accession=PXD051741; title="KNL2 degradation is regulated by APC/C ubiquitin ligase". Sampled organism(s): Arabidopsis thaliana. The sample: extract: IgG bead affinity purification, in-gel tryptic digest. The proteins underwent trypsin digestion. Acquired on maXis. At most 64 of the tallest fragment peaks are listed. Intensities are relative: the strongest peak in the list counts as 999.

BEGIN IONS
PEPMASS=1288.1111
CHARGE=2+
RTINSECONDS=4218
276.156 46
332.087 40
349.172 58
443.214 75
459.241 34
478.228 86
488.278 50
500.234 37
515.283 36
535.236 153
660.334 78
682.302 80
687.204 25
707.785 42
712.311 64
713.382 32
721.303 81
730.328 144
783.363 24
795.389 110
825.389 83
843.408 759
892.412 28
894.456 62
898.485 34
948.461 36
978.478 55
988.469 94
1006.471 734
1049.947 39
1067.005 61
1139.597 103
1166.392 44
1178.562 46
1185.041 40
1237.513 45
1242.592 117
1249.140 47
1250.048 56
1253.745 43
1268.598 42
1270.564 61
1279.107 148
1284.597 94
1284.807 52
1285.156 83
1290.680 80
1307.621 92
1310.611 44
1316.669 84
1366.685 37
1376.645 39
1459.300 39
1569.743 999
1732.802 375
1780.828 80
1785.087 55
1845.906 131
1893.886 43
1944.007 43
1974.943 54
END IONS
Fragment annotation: y3 (349.172), b4 (443.214), b5 (500.234), y5 (535.236), y6 (682.302), b7-H2O (712.311), b7 (730.328), y7 (795.389), b8 (843.408), y8 (894.456), a9 (978.478), b9-H2O (988.469), b9 (1006.471), y20++ (1067.005), y12 (1268.598), p-H2O++ (1279.107), b12 (1307.621), b13-H2O (1376.645), y15 (1569.743), y16 (1732.802), b17 (1780.828), y17 (1845.906), y18 (1974.943)
Sequence: AEELGTEIYPGFSASEVLFDASDK
Conf.: confident, 99%
Elemental formula: C115H171N25O42 | Calculated monoisotopic mass: 2574.2013 Da | Share of listed intensity explained: 68% | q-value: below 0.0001 | Residues the ladder does not order: A1-L4, P10-F12, S13-E16, D20-A21, S22-K24